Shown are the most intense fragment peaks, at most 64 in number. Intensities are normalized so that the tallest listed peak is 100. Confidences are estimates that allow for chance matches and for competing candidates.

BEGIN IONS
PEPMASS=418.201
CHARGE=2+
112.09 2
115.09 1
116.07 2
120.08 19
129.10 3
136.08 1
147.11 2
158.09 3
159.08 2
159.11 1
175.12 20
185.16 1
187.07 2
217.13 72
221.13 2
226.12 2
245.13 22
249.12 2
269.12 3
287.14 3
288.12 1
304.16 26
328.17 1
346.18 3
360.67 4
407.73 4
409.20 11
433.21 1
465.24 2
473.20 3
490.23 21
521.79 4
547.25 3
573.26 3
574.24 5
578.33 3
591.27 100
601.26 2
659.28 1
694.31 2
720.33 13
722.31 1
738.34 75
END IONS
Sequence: PFTGEER (0.99)
Explained intensity: 91%; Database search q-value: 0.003; From protein: Bacterial DNA-binding family protein (C7S16_6583, A0AAW9CSK5); Position in protein: 87-93; Protein's organism: Burkholderia thailandensis; Precursor neutral mass: 834.387 Da
Peak annotations: 591.27 [y5]; 738.34 [y6]; 217.13 [a2]; 304.16 [y2]; 245.13 [b2]; 490.23 [y4]; 175.12 [y1]; 120.08 [Imm-F]; 720.33 [y6-H2O]; 409.20 [prec-H2O++]; 574.24 [y5-NH3]; 360.67 [y6-H2O++]; 158.09 [y1-NH3]; 287.14 [y2-NH3]; 346.18 [b3]; 573.26 [y5-H2O]; 473.20 [y4-NH3]; 221.13 [internal FT-CO]; 249.12 [internal FT]; 112.09 [Imm-R-NH3]; 187.07 [internal GE]; 159.08 [internal TG]; 328.17 [b3-H2O]; 288.12 [internal TGE]

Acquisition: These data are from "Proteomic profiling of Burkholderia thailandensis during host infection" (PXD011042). The study's record names Homo sapiens and Burkholderia thailandensis. The sample: extract: total lysate (input); fraction: gel band 10. Proteolytic enzyme: trypsin. MS/MS acquired on Q Exactive.